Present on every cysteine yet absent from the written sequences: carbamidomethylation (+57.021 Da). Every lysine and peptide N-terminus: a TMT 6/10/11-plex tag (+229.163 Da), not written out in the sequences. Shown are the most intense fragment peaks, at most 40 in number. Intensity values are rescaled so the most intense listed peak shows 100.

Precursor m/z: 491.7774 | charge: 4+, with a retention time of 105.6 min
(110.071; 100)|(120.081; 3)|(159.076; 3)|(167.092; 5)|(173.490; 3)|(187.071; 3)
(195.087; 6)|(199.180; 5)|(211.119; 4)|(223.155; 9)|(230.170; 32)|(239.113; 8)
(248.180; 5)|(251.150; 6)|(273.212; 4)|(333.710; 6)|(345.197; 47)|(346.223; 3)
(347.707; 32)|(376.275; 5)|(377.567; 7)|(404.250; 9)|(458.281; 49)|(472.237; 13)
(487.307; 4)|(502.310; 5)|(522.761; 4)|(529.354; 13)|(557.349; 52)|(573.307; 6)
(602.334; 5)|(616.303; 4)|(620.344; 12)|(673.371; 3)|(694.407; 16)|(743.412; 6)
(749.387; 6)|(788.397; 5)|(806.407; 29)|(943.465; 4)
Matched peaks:
y3: 620.344
y4: 749.387
y5: 806.407
y6: 943.465
y6^2+: 472.237
y7^2+: 522.761
b1: 345.197
b2: 458.281
b3: 557.349
b4: 694.407
b4^2+: 347.707
b5^2+: 404.250
y3-H2O: 602.334
y5-H2O: 788.397
b7-H2O^2+: 502.310
a3: 529.354
internal GE-CO: 159.076
internal HG-CO: 167.092
internal GE: 187.071
internal HG: 195.087
internal TH-CO: 211.119
internal HI-CO: 223.155
internal TH: 239.113
internal HI: 251.150
internal EK: 487.307
internal GEEK: 673.371
H immonium: 110.071
intact tag: 230.170
Call: N[+0.9840]LVHIITHGEEKD
Assignment confidence: high
Modified residues: deamidation on N1
Theoretical neutral mass: 1963.0780 Da
Mass error: +1.2 ppm
Bond coverage: 10 of 12
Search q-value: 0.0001
Neutral mass: 1963.080 Da
Order taken from the database: E11-D13

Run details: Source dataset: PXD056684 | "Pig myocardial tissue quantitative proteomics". Sample origin: Sus scrofa domesticus. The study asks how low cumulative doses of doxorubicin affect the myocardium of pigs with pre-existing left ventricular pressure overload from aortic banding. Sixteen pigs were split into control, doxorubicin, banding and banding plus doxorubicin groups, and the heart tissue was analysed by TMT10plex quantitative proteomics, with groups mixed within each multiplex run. The sample: strain: Large White; material: myocardial tissue. Protease used: trypsin. Instrument and fragmentation method: Orbitrap Fusion, HCD.